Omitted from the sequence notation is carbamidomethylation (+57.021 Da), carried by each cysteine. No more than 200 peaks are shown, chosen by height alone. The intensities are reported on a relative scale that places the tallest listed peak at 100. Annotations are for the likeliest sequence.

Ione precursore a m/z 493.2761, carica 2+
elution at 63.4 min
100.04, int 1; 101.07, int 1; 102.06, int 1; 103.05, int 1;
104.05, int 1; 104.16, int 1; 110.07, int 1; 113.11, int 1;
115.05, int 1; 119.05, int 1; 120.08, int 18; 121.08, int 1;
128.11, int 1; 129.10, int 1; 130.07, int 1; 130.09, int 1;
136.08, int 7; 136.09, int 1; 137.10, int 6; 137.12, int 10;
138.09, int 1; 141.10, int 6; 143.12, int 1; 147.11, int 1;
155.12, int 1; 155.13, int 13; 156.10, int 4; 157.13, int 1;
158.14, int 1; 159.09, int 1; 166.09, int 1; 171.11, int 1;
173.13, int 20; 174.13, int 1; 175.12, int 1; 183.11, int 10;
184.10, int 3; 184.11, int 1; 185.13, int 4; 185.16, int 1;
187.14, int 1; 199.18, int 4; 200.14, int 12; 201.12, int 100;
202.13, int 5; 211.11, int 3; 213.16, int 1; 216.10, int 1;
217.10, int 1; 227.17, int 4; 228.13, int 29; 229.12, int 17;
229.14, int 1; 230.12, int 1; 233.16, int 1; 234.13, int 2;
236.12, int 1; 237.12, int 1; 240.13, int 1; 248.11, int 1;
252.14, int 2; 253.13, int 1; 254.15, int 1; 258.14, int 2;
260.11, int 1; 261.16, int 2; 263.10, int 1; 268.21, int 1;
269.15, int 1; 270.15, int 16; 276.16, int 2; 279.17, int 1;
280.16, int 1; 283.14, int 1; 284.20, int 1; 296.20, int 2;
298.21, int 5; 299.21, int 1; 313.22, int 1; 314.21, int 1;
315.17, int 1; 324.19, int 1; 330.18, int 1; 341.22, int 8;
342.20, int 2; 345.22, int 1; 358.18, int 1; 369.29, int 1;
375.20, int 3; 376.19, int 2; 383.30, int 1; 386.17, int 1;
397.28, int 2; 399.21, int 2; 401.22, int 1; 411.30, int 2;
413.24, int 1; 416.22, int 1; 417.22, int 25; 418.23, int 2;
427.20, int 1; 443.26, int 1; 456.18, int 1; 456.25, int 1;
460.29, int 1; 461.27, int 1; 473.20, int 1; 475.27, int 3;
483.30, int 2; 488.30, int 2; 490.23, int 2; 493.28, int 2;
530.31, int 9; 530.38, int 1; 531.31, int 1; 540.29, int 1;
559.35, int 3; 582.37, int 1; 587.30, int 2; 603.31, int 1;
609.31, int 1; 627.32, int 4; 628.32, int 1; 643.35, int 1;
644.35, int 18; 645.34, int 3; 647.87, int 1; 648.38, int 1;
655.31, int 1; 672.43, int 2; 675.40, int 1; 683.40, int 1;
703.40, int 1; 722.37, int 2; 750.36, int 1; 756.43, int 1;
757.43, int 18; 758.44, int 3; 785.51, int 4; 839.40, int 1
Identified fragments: 155.13 y1 +K(+8.01), 270.15 y2 +D, 417.22 y3 +F, 530.31 y4 +I, 644.35 y5 +N, 757.43 y6 +I, 229.12 b2 +DL, 342.20 b3 +I, 456.25 b4 +N, 137.12 y1-H2O, 252.14 y2-H2O, 253.13 y2-NH3, 399.21 y3-H2O, 627.32 y5-NH3, 211.11 b2-H2O, 324.19 b3-H2O, 201.12 a2, 314.21 a3, 199.18 internal LI-CO, 200.14 internal IN-CO, 227.17 internal LI, 228.13 internal IN, 233.16 internal IF-CO, 261.16 internal IF, 263.10 internal FD, 341.22 internal LIN, 375.20 internal NIF, 376.19 internal IFD, 490.23 internal NIFD, 120.08 immonium F, 121.08 immonium F isotope, 202.13 a2 isotope, 229.14 internal IN isotope, 230.12 b2 isotope, 418.23 y3 isotope, 531.31 y4 isotope, 628.32 y5-NH3 isotope, 758.44 y6 isotope
Sequence: DLINIFDK(+8.01), probability 99%
Chemical formula: C39[13C]6H72N8[15N]2O14; Calculated mass: 984.5371 Da; Matched intensity: 69%; Protein match: RNA polymerase I-specific transcription initiation factor RRN3 (RRN3, Q9NYV6); Protein positions: 346-353; Organism: Homo sapiens; Neutral mass: 984.538 Da

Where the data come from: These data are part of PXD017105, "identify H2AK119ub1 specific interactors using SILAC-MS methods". Organism of origin: Homo sapiens. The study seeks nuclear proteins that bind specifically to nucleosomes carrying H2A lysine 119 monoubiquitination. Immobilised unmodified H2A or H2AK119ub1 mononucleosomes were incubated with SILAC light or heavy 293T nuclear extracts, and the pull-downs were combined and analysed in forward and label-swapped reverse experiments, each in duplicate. Conditions of this sample: strain: HEK293T; material: nuclear extract pull-down; extract: mononucleosome pull-down, in-gel digest; bait: H2AK119ub1 mononucleosome and unmodified H2A mononucleosome mixed. The proteins underwent trypsin digestion. MS/MS on Q Exactive, fragmentation by HCD.